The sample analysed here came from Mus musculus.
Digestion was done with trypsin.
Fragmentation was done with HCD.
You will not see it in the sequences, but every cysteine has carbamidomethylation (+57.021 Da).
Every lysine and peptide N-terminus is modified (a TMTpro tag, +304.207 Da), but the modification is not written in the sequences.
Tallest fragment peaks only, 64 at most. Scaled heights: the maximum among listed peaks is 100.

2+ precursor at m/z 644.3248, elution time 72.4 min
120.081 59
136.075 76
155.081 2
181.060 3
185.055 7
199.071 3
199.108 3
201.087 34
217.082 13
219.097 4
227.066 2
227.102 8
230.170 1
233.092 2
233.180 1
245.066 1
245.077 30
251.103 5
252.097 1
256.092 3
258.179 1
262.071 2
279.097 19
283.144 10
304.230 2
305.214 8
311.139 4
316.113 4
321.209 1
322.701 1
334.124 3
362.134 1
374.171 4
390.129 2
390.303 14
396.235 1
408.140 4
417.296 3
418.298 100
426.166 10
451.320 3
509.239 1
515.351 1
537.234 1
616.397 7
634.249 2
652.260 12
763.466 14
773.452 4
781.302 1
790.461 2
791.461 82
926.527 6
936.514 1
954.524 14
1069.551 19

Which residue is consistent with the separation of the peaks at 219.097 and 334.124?
Gap: 115.027 | Match: aspartate (D) | Residue mass: 115.027

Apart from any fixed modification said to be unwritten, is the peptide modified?
No, none.

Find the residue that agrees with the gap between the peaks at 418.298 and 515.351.
It works out to 97.053, which fits proline (P) (residue mass 97.053).

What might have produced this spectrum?
1. LPEFYDEA [0.95]

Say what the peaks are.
{"120.081": "Imm-F", "136.075": "Imm-Y", "199.108": "internal PE-CO", "201.087": "y2-H2O", "217.082": "internal DE-CO", "219.097": "y2", "227.066": "internal DE-H2O", "227.102": "internal PE", "245.077": "internal DE", "251.103": "internal YD-CO", "279.097": "internal YD", "283.144": "internal FY-CO", "305.214": "intact tag", "311.139": "internal FY", "316.113": "y3-H2O", "334.124": "y3", "374.171": "internal PEF", "390.129": "internal YDE-H2O", "390.303": "a1", "408.140": "internal YDE", "418.298": "b1", "426.166": "internal FYD", "515.351": "b2", "537.234": "internal PEFY", "616.397": "a3", "652.260": "internal PEFYD", "763.466": "a4", "773.452": "b4-H2O", "781.302": "internal PEFYDE", "791.461": "b4", "926.527": "a5", "936.514": "b5-H2O", "954.524": "b5", "1069.551": "b6"}

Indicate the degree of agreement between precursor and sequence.
The mass error is -0.4 ppm, as the calculated m/z is 644.3250.

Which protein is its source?
Ubiquitin-protein ligase E3C (Ube3c, Q80U95), residues 1057 to 1064.

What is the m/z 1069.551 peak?
m/z 1069.551 is assigned as b6, that is, the first 6 residues (LPEFYD), charge 1+.

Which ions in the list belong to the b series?
b1, b2, b4, b5 and b6.